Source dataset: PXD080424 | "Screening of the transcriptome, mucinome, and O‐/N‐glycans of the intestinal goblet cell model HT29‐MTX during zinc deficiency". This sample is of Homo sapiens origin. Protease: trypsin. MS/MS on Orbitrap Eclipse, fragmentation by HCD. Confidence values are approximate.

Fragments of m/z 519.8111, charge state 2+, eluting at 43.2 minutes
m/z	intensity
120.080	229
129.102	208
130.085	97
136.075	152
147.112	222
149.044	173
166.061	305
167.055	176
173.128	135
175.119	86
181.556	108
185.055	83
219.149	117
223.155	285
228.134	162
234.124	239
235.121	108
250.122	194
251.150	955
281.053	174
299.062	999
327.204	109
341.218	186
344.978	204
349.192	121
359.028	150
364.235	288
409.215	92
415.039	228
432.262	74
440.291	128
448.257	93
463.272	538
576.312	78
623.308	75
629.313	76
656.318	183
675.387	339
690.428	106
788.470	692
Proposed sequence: LHIVQVVCK (confidence 99%)
Modifications: none | Monoisotopic mass: 1037.6056 Da | Mass error: +2.0 ppm | Bond coverage: 8 of 8 | From protein: Chloride intracellular channel protein 1 (CLIC1, O00299) | Protein's organism: Homo sapiens
Matched peaks:
* 129.102 = y1-H2O
* 130.085 = y1-NH3
* 147.112 = y1
* 223.155 = a2
* 228.134 = int(VQ)
* 250.122 = y2
* 251.150 = b2
* 327.204 = int(VQV)
* 341.218 = int(IVQ)
* 349.192 = y3
* 364.235 = b3
* 448.257 = y4
* 463.272 = y8^2+
* 576.312 = y5
* 675.387 = y6
* 690.428 = b6
* 788.470 = y7